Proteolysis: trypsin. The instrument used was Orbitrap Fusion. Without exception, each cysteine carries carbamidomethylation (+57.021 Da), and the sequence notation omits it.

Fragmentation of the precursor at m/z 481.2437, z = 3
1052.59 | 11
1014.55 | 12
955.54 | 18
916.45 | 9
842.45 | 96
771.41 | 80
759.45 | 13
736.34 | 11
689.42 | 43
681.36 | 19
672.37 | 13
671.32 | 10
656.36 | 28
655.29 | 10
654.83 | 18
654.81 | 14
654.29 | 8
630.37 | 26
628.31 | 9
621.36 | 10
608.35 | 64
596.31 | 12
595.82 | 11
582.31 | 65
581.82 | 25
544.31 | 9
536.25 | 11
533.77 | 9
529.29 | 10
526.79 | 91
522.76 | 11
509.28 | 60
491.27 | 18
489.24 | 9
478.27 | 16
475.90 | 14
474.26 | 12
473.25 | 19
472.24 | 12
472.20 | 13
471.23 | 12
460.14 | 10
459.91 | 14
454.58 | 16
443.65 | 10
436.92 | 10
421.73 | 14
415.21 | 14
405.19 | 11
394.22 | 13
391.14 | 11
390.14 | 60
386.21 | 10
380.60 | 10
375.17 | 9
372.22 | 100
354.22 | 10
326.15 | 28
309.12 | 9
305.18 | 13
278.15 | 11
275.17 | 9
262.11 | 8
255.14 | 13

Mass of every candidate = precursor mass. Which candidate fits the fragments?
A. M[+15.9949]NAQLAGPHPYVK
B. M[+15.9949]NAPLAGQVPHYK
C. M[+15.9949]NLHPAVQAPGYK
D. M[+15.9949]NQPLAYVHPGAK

Best fit: D

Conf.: high
Fragment matches: y3 (275.17), y4 (372.22), y5 (509.28), y5++ (255.14), y6 (608.35), y7 (771.41), y7++ (386.21), y8 (842.45), y8++ (421.73), y9 (955.54), y9++ (478.27), y10 (1052.59), y10++ (526.79), y11+++ (394.22), b3 (390.14), b6 (671.32), y11-NH3++ (582.31), b3-CH4SO (326.15), b6-NH3 (654.29), parent-CH4SO+++ (459.91), internal PLAYV (544.31)